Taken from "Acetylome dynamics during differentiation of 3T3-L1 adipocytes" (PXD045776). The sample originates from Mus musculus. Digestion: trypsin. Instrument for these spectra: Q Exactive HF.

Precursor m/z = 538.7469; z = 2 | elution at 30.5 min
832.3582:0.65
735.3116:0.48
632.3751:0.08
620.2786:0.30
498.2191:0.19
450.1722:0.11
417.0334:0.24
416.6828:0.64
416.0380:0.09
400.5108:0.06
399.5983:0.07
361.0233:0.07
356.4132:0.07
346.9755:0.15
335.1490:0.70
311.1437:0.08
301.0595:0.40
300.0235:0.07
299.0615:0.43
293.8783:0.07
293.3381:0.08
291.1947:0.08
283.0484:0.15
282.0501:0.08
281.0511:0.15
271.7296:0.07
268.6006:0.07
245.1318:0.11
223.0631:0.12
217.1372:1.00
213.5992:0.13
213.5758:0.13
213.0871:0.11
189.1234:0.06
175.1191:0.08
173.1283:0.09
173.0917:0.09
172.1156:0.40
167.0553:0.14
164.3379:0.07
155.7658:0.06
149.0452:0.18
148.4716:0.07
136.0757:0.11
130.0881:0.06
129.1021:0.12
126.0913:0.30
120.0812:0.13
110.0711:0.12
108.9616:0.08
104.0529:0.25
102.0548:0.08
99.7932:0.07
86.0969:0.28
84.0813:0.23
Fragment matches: 175.1191: y1 +R, 335.1490: y2 +C[Carbamidomethyl], 450.1722: y3 +D, 620.2786: y4 +K[Acetyl], 735.3116: y5 +D, 832.3582: y6 +P, 416.6828: y6 2+, 245.1318: b2 +ML, 217.1372: a2, 213.0871: PD internal, 498.2191: PDK[Acetyl]D internal, 86.0969: imm(L/I), 104.0529: imm(M), 126.0913: imm(K(ac)-NH3)
Top candidate: MLPDK[Acetyl]DC[Carbamidomethyl]R (confident)
Modifications: acetylation on K5 and carbamidomethylation on C7; Chemical formula: C43H73N13O15S2; Precursor error: +0.2 ppm; Explained intensity: 51%; Bond coverage: 6 of 7; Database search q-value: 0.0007; Protein match: Cofilin-1 (Cfl1, P18760); Species: Mus musculus; Residues the ladder does not order: M1-L2